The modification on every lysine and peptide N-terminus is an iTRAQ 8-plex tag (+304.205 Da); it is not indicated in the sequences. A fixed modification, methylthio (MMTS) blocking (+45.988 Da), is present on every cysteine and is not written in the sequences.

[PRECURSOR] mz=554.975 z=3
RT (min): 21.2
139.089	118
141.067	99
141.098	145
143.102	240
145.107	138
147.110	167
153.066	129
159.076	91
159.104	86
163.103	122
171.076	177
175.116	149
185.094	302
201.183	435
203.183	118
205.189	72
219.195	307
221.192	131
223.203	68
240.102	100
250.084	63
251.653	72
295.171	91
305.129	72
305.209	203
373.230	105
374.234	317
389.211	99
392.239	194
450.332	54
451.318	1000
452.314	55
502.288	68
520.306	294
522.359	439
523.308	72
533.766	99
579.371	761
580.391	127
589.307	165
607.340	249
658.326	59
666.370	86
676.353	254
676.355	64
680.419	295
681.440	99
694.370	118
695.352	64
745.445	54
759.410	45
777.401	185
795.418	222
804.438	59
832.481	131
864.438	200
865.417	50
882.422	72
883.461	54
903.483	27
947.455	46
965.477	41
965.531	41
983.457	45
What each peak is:
451.318: y1+ +K
522.359: y2+ +A
579.371: y3+ +G
680.419: y4+ +T
392.239: b1+ +S
520.306: b2+ +Q
607.340: b3+ +S
694.370: b4+ +S
795.418: b5+ +T
502.288: b2-H2O+
676.355: b4-H2O+
777.401: b5-H2O+
864.438: b6-H2O+
865.417: b6-NH3+
965.477: b7-H2O+
666.370: a4+
141.067: internal-TG-H2O
159.076: internal-TG
Best hit: SQSSTSTTGAK
Chance of being right: 0.99
Molecular formula: C54[13C]14H119N19[15N]2O26 | Calculated mass: 1661.9046 Da | Explained intensity: 44% | Bonds covered: 9 of 10 | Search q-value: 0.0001 | Source protein: DNA topoisomerase 2-alpha (TOP2A, P11388) | Position in protein: 1423-1433 | Precursor neutral mass: 1661.903 Da | Order not fixed by the main ion series: S6-T7

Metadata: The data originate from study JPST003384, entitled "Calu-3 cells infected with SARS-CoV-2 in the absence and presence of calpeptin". Source organism: Homo sapiens. Conditions of this sample: strain: Calu-3; material: cells. Protease for the digest: trypsin. Analysis was carried out on TripleTOF 5600.